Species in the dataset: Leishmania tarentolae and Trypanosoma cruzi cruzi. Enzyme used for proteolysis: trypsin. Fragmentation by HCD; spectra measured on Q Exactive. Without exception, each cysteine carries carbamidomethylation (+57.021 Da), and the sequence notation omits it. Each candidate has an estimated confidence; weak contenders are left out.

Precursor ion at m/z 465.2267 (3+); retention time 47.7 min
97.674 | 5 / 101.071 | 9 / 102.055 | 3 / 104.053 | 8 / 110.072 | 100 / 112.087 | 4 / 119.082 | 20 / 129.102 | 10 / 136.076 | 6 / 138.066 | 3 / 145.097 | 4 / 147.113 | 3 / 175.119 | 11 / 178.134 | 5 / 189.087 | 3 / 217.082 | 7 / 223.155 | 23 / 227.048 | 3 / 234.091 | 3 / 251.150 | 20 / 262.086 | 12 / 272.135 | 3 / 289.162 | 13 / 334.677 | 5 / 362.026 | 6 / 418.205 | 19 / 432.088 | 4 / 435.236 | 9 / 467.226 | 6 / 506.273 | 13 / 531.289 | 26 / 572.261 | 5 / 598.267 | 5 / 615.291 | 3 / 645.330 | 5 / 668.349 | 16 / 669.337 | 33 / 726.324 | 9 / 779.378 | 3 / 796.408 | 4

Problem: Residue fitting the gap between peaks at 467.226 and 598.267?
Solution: The residue mass of methionine (M) is 131.040, which matches the gap of 131.041.

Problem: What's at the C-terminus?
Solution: Arginine (R).

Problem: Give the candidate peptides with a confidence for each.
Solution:
#1 HLSEMQHLENR [0.99]

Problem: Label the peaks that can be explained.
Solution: 175.119 -> y1+ +R; 289.162 -> y2+ +N; 418.205 -> y3+ +E; 531.289 -> y4+ +L; 668.349 -> y5+ +H; 334.677 -> y5++; 796.408 -> y6+ +Q; 572.261 -> y9++ +SEM; 251.150 -> b2+ +HL; 467.226 -> b4+ +SE; 598.267 -> b5+ +M; 726.324 -> b6+ +Q; 272.135 -> y2-NH3+; 779.378 -> y6-NH3+; 223.155 -> a2+; 189.087 -> internal-SE-CO; 217.082 -> internal-SE; 101.071 -> imm Q; 102.055 -> imm E; 104.053 -> imm M; 110.072 -> imm H; 112.087 -> imm R-NH3

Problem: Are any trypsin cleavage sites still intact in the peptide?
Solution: No site was missed.